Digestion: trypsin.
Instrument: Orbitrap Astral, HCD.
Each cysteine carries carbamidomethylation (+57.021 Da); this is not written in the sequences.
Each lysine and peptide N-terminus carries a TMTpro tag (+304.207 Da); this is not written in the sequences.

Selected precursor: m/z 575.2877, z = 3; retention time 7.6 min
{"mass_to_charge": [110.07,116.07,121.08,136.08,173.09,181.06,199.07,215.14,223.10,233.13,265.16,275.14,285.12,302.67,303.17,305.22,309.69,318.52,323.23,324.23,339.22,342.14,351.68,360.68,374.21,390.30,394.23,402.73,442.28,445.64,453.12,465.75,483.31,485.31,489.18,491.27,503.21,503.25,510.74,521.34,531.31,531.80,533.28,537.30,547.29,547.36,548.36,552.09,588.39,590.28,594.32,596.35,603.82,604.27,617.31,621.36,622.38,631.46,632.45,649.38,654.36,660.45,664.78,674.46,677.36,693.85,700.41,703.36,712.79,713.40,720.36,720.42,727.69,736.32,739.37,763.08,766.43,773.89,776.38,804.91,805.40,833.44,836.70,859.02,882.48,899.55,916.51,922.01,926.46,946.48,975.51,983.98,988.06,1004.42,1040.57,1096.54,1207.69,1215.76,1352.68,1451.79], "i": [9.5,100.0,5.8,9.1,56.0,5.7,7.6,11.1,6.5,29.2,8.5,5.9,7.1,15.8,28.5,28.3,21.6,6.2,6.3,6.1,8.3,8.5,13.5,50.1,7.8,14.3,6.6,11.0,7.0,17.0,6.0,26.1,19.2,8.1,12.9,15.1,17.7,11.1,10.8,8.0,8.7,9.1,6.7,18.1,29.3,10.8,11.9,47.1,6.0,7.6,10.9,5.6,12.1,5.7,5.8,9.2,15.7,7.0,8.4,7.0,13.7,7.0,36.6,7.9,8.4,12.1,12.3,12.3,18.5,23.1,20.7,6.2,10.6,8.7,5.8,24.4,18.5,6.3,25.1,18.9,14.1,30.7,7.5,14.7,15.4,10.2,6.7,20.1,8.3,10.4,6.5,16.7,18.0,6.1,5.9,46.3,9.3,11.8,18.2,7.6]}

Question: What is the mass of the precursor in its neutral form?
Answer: The value is 1722.841 Da, the product of (m/z − 1.00728) and 3.

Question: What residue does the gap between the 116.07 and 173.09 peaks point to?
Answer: gap=57.02; residue=glycine (G); residue mass=57.02

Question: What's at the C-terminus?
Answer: P (proline).

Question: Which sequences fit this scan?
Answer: YHDIPYIESEGP (secure)

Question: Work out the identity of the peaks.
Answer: 116.07: y1, 173.09: y2, 303.17: b2²⁺, 720.36: b3, 360.68: b3²⁺, 833.44: b4, 465.75: b5²⁺, 547.29: b6²⁺, 603.82: b7²⁺, 776.38: b10²⁺, 351.68: b3-H2O²⁺, 374.21: internal-IPY, 503.25: internal-PYIE, 590.28: internal-PYIES, 110.07: H immonium, 136.08: Y immonium, 305.22: intact tag

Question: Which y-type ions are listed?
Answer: y1 and y2.

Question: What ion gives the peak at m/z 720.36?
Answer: It is b3 at m/z 720.36: the first 3 residues (YHD), charge 1+.